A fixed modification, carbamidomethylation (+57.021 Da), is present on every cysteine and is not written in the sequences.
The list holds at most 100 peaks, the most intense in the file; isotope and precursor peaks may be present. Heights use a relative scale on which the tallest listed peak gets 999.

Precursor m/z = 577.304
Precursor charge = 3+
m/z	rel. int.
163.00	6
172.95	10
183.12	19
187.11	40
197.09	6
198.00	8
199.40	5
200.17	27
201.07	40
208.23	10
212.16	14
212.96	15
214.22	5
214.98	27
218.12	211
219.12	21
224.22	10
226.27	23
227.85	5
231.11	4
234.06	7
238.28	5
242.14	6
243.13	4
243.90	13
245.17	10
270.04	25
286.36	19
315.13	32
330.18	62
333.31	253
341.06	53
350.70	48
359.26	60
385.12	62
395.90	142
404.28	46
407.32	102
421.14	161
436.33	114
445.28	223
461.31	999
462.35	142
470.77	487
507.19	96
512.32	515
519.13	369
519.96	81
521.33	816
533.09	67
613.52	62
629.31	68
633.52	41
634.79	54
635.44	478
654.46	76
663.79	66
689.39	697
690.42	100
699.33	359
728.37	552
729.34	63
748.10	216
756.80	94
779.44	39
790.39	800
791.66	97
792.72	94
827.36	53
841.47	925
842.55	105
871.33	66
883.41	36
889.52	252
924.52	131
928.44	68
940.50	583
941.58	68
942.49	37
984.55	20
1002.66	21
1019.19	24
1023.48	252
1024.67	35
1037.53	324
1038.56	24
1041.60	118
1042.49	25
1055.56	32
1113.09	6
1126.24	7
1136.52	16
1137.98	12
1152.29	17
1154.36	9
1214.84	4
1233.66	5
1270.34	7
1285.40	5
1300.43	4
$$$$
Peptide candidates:
#1 DLRDQ[+0.9840]VIVTIDGADAK - 0.95
Chemical formula: C73H124N20O28
Calculated mass: 1728.8894 Da
Intensity explained: 79%
Bond coverage: 10 of 15
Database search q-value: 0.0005
Source protein: Ribonuclease R (rnr, O32231)
Residues: 250-265
Protein's organism: Bacillus subtilis
Measured neutral mass: 1728.890 Da
Order not fixed by the main ion series: D1-R3, D4-Q5, I10-D11, A15-K16
Assigned peaks: y2-18 200.17 | y2 218.12 | y3 333.31 | b3 385.12 | y8^2+ 395.90 | y4 404.28 | b7^2+ 421.14 | y9-18^2+ 436.33 | y9^2+ 445.28 | y5 461.31 | y5 13C 462.35 | b8^2+ 470.77 | b9-18^2+ 512.32 | b9^2+ 521.33 | b5 629.31 | b11^2+ 635.44 | b12^2+ 663.79 | y7 689.39 | y7 13C 690.42 | b13^2+ 699.33 | b6 728.37 | b6 13C 729.34 | b14-18^2+ 748.10 | b14^2+ 756.80 | y8 790.39 | b7 841.47 | b7 13C 842.55 | y9 889.52 | b8 940.50 | b8 13C 941.58 | y10-18 984.55 | y10 1002.66 | b9-18 1023.48 | b9-18 13C 1024.67 | b9 1041.60 | b9 13C 1042.49

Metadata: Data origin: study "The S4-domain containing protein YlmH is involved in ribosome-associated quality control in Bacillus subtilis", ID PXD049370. Origin (species): Bacillus subtilis subsp. subtilis str. 168. Experimental condition: strain: 168; material: cells; medium: LB; extract: anti-FLAG affinity pull-down, in-gel tryptic digest. Digestion enzyme: trypsin. The spectra were recorded on Q Exactive Plus. Fragments were measured at unit resolution, so match them within 0.5 m/z.